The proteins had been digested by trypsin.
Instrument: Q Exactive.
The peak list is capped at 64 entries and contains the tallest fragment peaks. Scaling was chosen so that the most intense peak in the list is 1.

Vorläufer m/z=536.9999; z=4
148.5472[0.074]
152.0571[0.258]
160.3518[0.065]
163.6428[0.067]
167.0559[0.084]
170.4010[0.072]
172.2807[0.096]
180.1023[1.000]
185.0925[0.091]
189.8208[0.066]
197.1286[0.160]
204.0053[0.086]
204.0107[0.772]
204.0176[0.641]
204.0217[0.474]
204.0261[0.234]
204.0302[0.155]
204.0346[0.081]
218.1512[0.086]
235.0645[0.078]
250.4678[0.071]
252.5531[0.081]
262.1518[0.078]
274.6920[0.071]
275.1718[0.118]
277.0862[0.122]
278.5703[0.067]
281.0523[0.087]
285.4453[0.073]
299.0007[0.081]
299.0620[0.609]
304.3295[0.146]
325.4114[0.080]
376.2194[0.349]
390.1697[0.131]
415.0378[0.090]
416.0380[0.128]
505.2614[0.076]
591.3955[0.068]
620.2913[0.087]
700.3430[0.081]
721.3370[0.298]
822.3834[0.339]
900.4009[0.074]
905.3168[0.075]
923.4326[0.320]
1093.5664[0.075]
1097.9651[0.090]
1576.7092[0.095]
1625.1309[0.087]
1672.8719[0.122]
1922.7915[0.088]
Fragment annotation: 218.1512 is y2; 275.1718 is y3; 376.2194 is y4; 505.2614 is y5; 620.2913 is y6; 721.3370 is y7; 822.3834 is y8; 923.4326 is y9; 390.1697 is b3; 180.1023 is y4-NH3++; 197.1286 is b2-CH4SO
Shortlist:
1) LM(+15.99)ELHGEGTTHTTTDETGAK (0.90)
Molecular formula: C87H141N25O36S | Monoisotopic mass: 2143.9692 Da | Precursor mass error: +0.6 ppm | Share of listed intensity explained: 33% | Bond coverage: 9 of 19 | Observed mass: 2143.970 Da